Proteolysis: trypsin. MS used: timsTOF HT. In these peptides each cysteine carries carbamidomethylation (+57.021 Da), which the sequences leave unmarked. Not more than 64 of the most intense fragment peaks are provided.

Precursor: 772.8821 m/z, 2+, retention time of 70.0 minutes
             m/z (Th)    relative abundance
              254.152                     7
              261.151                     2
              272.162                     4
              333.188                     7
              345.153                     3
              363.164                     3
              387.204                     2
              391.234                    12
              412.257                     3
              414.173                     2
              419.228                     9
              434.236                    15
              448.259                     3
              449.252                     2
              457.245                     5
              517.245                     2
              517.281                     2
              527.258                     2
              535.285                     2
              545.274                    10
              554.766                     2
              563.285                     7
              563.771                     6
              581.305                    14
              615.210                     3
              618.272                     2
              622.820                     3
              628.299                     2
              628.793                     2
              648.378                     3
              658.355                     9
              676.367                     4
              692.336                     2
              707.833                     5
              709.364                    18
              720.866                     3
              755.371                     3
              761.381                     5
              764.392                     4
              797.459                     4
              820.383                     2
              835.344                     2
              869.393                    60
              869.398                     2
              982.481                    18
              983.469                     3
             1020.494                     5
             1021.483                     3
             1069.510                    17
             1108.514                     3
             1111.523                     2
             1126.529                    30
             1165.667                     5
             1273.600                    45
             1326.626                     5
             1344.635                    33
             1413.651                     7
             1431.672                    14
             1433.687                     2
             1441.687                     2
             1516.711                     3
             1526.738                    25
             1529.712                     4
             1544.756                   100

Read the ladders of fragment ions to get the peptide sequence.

Taking the precursor at m/z 772.8821 with its charge of 2+, we get a neutral mass of 1543.750 Da.

y ions: C-terminus first, starting mass water plus a proton (19.018):
y(n) 333.188: +314.170 = a gap consistent with K + W
y(n) 434.236: +101.048 = T
y(n) 581.305: +147.069 = F
y(n) 709.364: +128.059 = Q
y(n) 869.393: +160.029 = C(+57.02)
y(n) 982.481: +113.088 = L/I
y(n) 1069.510: +87.029 = S
y(n) 1126.529: +57.019 = G
y(n) 1273.600: +147.071 = F
y(n) 1344.635: +71.035 = A
y(n) 1431.672: +87.037 = S
Last y ion to whole peptide (MH+): 113.08 = L/I

Reading from the N-terminal end, the b series starts at a proton (1.007):
b(n) 272.162: +271.155 = an unassigned stretch
b(n) 419.228: +147.066 = F
b(n) 563.285: +144.057 = a gap consistent with G + S
b(n) 676.367: +113.082 = L/I
b(n) 1111.523: +435.156 = an unassigned stretch

Combined: LSAFGSLCQFT[314.170]. These steps give only the mass of each gap. I and L are not distinguished.

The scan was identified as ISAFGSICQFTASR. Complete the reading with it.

- ASR: calculated 314.170, observed 314.170
Its calculated mass is 1543.745 Da, and the precursor gives 1543.750.

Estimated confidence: firm
Peaks accounted for: 333.19 (y3) | 434.24 (y4) | 581.31 (y5) | 709.36 (y6) | 869.39 (y7) | 982.48 (y8) | 1069.51 (y9) | 1126.53 (y10) | 563.77 (y10²⁺) | 1273.60 (y11) | 1344.64 (y12) | 1431.67 (y13) | 272.16 (b3) | 419.23 (b4) | 563.29 (b6) | 676.37 (b7) | 1111.52 (b10) | 692.34 (y6-NH3) | 1108.51 (y10-H2O) | 554.77 (y10-H2O²⁺) | 628.30 (y11-H2O²⁺) | 628.79 (y11-NH3²⁺) | 1326.63 (y12-H2O) | 1413.65 (y13-H2O) | 254.15 (b3-H2O) | 545.27 (b6-H2O) | 658.36 (b7-H2O) | 391.23 (a4) | 535.29 (a6) | 1544.76 (p) | 363.16 (internal SAFG)